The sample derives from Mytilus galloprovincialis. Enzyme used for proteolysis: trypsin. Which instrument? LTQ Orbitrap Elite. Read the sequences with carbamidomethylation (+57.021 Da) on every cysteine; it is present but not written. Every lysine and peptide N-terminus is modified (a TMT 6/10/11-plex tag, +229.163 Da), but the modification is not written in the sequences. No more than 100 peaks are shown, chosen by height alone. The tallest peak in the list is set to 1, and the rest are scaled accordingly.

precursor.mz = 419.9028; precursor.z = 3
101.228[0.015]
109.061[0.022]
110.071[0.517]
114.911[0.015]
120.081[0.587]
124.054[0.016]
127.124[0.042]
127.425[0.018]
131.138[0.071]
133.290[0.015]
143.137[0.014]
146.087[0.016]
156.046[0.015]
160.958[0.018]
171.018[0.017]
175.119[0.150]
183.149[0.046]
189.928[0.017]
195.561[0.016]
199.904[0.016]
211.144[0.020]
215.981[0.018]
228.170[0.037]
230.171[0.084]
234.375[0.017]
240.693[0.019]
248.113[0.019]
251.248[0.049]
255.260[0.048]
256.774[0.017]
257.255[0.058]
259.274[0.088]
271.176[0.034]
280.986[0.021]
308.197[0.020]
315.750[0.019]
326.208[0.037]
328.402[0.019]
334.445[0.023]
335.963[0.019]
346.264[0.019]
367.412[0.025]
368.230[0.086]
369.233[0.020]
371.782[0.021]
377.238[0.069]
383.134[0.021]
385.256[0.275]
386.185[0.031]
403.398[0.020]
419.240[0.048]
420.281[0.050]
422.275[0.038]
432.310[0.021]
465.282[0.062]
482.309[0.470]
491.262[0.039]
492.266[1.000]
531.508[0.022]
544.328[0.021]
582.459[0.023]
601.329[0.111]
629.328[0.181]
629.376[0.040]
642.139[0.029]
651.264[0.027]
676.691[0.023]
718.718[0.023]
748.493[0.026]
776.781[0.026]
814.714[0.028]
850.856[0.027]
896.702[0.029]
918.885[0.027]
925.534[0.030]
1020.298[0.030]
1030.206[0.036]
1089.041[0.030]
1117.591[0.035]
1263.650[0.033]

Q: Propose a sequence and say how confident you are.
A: FDHFPPLR [very strong, 99%]

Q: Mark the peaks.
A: 175.12 is y1, 385.26 is y3, 482.31 is y4, 629.38 is y5, 377.24 is b1, 492.27 is b2, 629.33 is b3, 271.18 is y2-NH3, 368.23 is y3-NH3, 465.28 is y4-NH3, 601.33 is a3, 183.15 is internal-PL-CO, 211.14 is internal-PL, 308.20 is internal-PPL, 110.07 is imm(H), 120.08 is imm(F), 230.17 is whole tag, 127.12 is reporter, 131.14 is reporter, 369.23 is y3-NH3 iso1